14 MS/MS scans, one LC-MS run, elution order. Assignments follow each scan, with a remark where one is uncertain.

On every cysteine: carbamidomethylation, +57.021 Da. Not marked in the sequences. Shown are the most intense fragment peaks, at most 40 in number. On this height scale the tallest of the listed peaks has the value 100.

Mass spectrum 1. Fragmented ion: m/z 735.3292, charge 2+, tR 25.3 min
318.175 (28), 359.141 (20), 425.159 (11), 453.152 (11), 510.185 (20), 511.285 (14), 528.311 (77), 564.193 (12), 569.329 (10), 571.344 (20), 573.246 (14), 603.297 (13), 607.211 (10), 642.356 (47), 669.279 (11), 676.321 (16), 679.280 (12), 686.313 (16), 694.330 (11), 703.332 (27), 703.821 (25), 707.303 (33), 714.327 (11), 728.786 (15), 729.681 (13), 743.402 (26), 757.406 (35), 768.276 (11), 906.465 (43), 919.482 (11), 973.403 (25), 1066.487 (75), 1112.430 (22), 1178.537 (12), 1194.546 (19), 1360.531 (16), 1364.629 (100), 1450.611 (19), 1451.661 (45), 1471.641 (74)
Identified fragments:
318.175  y3
511.285  y5-NH3
528.311  y5
564.193  b5
642.356  y6
703.332  parent-CH4SO²⁺
743.402  y7
906.465  y8
1066.487  y9
1194.546  y10
Sequence: M[+15.9949]GAQCYTNPINGK
ID confidence: 99%

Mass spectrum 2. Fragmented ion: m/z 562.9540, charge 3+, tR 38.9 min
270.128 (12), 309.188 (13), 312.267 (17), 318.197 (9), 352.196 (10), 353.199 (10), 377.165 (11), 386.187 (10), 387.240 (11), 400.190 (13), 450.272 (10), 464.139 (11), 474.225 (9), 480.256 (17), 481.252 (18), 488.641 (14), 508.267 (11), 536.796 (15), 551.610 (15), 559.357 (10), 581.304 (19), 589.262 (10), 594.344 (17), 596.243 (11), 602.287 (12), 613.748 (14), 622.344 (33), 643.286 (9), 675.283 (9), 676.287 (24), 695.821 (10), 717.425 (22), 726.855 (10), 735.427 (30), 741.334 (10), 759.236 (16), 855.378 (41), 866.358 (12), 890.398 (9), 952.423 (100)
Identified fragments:
480.256  y4
508.267  internal WAHL
581.304  y5
622.344  b5
717.425  b6-H2O
735.427  b6
741.334  y6
855.378  y7
952.423  y8
Sequence: KVWAHLPNCTSAFR
ID confidence: 90%

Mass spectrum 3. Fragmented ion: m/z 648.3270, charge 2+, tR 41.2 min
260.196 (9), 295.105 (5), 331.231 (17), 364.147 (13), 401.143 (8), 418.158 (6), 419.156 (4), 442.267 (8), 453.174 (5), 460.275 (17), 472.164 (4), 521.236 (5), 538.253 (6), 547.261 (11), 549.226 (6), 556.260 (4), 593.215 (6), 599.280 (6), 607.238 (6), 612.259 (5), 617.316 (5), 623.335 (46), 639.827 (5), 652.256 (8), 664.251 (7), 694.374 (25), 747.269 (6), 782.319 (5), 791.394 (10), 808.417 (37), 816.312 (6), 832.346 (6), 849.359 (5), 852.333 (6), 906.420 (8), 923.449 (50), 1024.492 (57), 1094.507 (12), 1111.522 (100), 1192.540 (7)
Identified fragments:
260.196  y2
331.231  y3
364.147  internal AYE
418.158  internal STDN
442.267  y4-H2O
460.275  y4
547.261  y10-H2O²⁺
556.260  y10²⁺
623.335  y5
694.374  y6
791.394  y7-NH3
808.417  y7
906.420  y8-NH3
923.449  y8
1024.492  y9
1094.507  y10-NH3
1111.522  y10
Sequence: ALSTDNAYEALK
ID confidence: 99%

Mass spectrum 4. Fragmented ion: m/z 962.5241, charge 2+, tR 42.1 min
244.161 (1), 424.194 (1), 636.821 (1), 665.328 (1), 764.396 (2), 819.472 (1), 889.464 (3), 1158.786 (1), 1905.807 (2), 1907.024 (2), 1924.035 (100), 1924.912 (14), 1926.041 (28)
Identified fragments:
424.194  b4
665.328  b6
764.396  b7
819.472  y14²⁺
889.464  b16²⁺
1924.035  parent
Sequence: TGQHIQVDFQRPVAISK
ID confidence: 90%

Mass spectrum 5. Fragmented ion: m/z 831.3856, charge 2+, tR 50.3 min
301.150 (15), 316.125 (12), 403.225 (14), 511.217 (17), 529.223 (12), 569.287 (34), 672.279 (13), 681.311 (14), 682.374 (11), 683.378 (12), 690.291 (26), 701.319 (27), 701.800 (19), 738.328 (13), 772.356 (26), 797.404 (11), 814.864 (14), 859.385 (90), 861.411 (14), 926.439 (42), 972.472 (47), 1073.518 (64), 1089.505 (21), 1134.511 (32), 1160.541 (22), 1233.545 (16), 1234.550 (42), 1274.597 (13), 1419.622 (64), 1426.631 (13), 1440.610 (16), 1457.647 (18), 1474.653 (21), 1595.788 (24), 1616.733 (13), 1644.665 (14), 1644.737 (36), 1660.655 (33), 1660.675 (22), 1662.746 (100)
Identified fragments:
301.150  b3
316.125  internal NSN
569.287  y5
681.311  y12²⁺
682.374  y6
738.328  y13²⁺
797.404  y7
926.439  y8
1089.505  y9
1160.541  y10
1274.597  y11
1457.647  y13-H2O
Sequence: SVNSNAYEDITSAYK
ID confidence: 99%

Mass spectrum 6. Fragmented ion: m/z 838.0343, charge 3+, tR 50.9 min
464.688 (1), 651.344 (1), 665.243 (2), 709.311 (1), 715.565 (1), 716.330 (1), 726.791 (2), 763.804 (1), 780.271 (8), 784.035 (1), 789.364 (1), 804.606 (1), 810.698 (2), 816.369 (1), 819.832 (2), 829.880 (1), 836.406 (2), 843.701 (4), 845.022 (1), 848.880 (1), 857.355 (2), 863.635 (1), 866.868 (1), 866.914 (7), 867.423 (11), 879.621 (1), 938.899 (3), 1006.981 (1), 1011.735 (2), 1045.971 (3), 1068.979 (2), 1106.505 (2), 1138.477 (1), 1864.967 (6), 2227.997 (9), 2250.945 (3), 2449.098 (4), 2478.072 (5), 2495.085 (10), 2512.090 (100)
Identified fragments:
665.243  b5
716.330  y11-H2O²⁺
726.791  b12²⁺
780.271  b6
866.914  y14²⁺
867.423  y14²⁺ 13C
1045.971  y17²⁺
2227.997  y18
2250.945  b18
2512.090  parent
Sequence: M[+15.9949]HHQDDPSVHDHIYFFLDDK
ID confidence: 90%

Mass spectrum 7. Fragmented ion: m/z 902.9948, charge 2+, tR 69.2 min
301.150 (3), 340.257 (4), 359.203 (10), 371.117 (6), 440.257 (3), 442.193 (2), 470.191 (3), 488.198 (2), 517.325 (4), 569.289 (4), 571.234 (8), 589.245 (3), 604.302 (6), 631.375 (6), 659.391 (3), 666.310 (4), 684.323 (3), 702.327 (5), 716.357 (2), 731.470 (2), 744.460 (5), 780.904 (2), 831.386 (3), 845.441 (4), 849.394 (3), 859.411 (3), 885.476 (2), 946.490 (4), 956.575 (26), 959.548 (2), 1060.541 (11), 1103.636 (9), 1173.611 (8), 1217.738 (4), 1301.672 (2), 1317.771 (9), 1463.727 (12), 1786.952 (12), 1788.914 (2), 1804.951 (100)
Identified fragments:
371.117  b4-H2O
470.191  b5-H2O
488.198  b5
569.289  internal PQLTE
571.234  b6-H2O
589.245  b6
659.391  y11²⁺
684.323  b7-H2O
702.327  b7
731.470  y6
831.386  b8-H2O
849.394  b8
956.575  y8
1103.636  y9
1317.771  y11
1804.951  parent
Sequence: EGDSVTLFPQLTEIKK
ID confidence: 90%
Further peaks fit a co-eluting peptide: LLIYQINTLQSGTPSR, 2+, precursor 902.50. Ions: b3 340.257, y3 359.203, y6 604.302, b5 631.375, b6 744.460, y8 845.441, y9 946.490, b8 959.548, y10 1060.541, y11 1173.611, y12 1301.672

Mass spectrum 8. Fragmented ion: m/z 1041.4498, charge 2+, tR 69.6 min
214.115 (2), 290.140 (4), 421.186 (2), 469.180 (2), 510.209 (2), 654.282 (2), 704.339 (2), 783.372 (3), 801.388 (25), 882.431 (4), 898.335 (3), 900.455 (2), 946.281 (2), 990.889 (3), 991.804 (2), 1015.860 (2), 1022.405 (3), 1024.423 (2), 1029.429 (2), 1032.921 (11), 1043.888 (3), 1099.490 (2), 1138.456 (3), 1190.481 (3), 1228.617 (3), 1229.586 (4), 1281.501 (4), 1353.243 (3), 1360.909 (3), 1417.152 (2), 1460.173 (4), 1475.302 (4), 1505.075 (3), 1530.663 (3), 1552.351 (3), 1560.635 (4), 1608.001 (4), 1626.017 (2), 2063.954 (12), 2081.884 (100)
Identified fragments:
290.140  y2
421.186  y3
704.339  y6
783.372  y7-H2O
801.388  y7
900.455  y8
1022.405  b9
1032.921  parent-NH3²⁺
1281.501  b11
2081.884  parent
Sequence: CCIFESGPACVPPVSMDR
ID confidence: 90%

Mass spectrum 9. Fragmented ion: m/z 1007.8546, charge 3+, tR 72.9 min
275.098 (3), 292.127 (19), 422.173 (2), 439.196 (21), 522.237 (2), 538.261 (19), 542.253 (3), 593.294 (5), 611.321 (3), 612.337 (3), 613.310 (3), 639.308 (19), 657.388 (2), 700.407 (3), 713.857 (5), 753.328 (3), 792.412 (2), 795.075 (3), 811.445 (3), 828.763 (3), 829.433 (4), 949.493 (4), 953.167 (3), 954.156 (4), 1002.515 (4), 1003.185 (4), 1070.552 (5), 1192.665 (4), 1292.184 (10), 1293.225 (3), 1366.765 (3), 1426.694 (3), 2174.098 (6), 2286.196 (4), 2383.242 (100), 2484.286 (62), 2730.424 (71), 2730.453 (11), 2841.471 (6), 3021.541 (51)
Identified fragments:
275.098  b2-NH3
292.127  b2
422.173  b3-NH3
439.196  b3
538.261  b4
639.308  b5
1292.184  y24²⁺
2286.196  y21
2383.242  y22
2484.286  y23
2730.424  y25
2841.471  y26-NH3
3021.541  parent
Sequence: YQFVTPLTSM[+15.9949]VVTKPQEGDVEVANKPK
ID confidence: 55%
Close rivals: none of these, 45%

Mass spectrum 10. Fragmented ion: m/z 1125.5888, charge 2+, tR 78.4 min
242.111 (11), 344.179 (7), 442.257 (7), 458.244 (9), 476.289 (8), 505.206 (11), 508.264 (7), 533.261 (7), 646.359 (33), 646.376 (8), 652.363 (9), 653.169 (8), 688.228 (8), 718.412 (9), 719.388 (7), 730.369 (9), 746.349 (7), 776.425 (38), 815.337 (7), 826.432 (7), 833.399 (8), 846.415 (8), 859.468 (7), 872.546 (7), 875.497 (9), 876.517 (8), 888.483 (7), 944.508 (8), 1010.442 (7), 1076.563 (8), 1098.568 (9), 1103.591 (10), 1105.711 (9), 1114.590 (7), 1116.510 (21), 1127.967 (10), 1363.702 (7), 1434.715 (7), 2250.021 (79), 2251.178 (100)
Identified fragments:
458.244  b5-H2O
533.261  b6
646.359  b7
776.425  y7
859.468  y16²⁺
875.497  y8
888.483  b9
1114.590  y10-NH3
Sequence: VAFSAGLLESGSQQVGPFVTQK
ID confidence: 60%
Close rivals: none of these, 40%

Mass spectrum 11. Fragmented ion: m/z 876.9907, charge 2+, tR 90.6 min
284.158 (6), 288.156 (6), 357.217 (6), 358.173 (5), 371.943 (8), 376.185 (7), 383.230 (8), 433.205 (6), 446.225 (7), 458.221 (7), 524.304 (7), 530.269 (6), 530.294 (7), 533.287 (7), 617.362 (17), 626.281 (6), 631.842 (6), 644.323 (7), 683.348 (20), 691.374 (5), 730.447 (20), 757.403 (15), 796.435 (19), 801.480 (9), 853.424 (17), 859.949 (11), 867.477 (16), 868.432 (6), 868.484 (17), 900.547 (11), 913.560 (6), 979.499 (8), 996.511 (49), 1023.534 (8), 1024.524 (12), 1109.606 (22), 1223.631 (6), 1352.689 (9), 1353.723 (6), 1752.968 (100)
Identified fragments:
376.185  internal DFL
617.362  b5
730.447  b6
801.480  b7
853.424  y7
868.484  parent-NH3²⁺
900.547  b8
1023.534  y9
1752.968  parent
Sequence: IKDFLLAVYDEISVK
ID confidence: 90%

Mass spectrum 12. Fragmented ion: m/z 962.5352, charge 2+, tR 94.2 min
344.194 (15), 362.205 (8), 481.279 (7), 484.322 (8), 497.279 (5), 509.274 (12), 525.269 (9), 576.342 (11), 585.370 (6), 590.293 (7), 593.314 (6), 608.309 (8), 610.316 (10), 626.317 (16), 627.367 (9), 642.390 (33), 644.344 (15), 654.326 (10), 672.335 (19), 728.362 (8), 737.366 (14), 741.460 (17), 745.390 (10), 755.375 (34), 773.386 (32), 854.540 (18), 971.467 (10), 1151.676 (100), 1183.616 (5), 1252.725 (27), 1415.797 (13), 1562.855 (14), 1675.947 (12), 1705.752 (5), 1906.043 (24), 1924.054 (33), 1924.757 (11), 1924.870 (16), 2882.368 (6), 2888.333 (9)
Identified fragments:
344.194  b3-H2O
362.205  b3
481.279  a4
484.322  y4
509.274  b4
525.269  internal TLFY
576.342  y11²⁺
585.370  y5
642.390  y6
644.344  a5
654.326  b5-H2O
672.335  b5
741.460  y7
745.390  a6
755.375  b6-H2O
773.386  b6
854.540  y8
1151.676  y11
1252.725  y12
1415.797  y13
1562.855  y14
1675.947  y15
1924.054  parent
Sequence: FTLFYTPEALVGTPIVR
ID confidence: 99%

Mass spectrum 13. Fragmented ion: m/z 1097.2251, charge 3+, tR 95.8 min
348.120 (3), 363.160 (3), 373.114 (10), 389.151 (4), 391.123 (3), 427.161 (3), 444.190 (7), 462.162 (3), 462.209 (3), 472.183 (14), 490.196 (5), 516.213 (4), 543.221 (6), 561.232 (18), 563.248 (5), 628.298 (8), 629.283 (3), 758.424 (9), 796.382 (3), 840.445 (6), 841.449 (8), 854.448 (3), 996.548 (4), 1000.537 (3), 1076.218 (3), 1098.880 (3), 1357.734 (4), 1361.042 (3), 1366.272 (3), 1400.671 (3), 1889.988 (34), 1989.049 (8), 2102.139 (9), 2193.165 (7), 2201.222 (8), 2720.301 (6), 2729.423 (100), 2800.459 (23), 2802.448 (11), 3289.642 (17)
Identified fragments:
373.114  b3-H2O
391.123  b3
472.183  b4-H2O
490.196  b4
543.221  b5-H2O
561.232  b5
758.424  y6
1400.671  b13
1889.988  y17
1989.049  y18
2102.139  y19
2201.222  y20
2729.423  y25
2800.459  y26
3289.642  parent
Sequence: EM[+15.9949]NVAPDSTQVLVPGLMVATAYEVHVYALR
ID confidence: 90%

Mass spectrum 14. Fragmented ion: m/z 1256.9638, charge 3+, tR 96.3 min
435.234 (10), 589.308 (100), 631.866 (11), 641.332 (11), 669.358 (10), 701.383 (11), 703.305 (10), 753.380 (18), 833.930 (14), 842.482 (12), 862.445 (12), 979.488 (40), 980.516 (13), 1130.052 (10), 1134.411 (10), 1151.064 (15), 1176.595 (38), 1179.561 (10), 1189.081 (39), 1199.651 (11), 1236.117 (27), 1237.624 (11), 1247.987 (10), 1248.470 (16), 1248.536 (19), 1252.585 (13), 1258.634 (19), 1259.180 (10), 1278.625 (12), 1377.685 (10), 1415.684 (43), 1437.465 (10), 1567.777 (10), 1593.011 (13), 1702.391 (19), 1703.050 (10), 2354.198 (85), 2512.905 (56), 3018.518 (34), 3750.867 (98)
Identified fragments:
435.234  y3
589.308  y5
1415.684  b14
2354.198  y21
Sequence: FGIGTCIVDNGPAIPIVYDTGNTITTVNLYGPYPR
ID confidence: 60%
Close rivals: none of these, 40%

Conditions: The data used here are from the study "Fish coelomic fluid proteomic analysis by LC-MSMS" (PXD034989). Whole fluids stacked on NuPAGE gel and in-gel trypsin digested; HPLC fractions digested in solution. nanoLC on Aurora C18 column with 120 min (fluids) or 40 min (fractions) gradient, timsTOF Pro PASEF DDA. The protein sample was treated with trypsin for digestion. MS instrument: timsTOF Pro.